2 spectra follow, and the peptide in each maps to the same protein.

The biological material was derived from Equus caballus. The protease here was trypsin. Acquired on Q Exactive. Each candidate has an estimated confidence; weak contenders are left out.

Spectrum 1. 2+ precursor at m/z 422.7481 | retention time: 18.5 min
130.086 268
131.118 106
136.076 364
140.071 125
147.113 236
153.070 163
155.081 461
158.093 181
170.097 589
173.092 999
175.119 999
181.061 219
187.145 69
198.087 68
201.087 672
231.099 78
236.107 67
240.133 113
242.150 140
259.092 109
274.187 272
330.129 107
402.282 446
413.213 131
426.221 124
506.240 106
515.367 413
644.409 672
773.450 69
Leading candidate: AEELKVR - very high, 99%
What each peak is: 175.119 -> y(1) +R, 274.187 -> y(2) +V, 402.282 -> y(3) +K, 515.367 -> y(4) +L, 644.409 -> y(5) +E, 773.450 -> y(6) +E, 201.087 -> b(2) +AE, 330.129 -> b(3) +E, 158.093 -> y(1)-NH3, 173.092 -> a(2), 231.099 -> int. EE-CO, 259.092 -> int. EE

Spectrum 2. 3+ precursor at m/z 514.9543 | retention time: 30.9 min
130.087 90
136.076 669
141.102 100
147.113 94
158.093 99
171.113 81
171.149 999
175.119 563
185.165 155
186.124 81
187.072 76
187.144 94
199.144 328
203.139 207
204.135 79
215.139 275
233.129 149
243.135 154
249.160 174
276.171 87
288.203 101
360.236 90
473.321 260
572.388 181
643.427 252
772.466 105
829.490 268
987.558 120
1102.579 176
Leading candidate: VVIEDGTGEAVLK[Carbamidomethyl]R - high, 90%
What each peak is: 175.119 -> y(1) +R, 360.236 -> y(2) +K[Carbamidomethyl], 473.321 -> y(3) +L, 572.388 -> y(4) +V, 643.427 -> y(5) +A, 772.466 -> y(6) +E, 829.490 -> y(7) +G, 987.558 -> y(9) +GT, 1102.579 -> y(10) +D, 199.144 -> b(2) +VV, 158.093 -> y(1)-NH3, 171.149 -> a(2), 171.113 -> int. AV, 187.072 -> int. GE, 215.139 -> int. IE-CO, 243.135 -> int. IE

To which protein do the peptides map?
Complement C3 (C3, A0A9L0RG95).